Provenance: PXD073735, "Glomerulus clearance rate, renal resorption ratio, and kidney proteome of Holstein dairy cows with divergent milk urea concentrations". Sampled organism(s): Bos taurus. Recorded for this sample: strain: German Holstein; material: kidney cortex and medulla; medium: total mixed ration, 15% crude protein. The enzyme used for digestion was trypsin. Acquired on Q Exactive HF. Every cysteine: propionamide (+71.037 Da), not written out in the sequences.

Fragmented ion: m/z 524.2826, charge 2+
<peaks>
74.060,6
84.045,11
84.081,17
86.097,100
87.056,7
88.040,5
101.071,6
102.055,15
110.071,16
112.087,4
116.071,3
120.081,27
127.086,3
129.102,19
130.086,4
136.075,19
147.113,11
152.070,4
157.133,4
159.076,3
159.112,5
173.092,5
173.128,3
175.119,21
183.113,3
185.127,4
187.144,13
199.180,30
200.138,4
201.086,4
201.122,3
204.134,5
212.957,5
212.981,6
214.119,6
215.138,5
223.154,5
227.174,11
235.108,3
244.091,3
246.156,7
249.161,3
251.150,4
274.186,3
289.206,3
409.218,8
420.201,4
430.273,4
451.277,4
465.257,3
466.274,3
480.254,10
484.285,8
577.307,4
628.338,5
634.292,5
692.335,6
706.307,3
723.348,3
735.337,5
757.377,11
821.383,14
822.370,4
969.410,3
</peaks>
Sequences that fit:
  LLEDM(+15.99)GVVR, very likely, 90%
PTMs: oxidation on M5 | Error: +7.3 ppm | Share of listed intensity explained: 44% | Protein's organism: Bos taurus
Annotation:
* 84.045 = imm(E-H2O)
* 86.097 = imm(L/I)
* 88.040 = imm(D)
* 102.055 = imm(E)
* 112.087 = imm(R-NH3)
* 175.119 = y1
* 199.180 = a2
* 227.174 = b2
* 274.186 = y2
* 430.273 = y4
* 577.307 = y5
* 628.338 = y6-CH4SO
* 692.335 = y6
* 757.377 = y7-CH4SO
* 821.383 = y7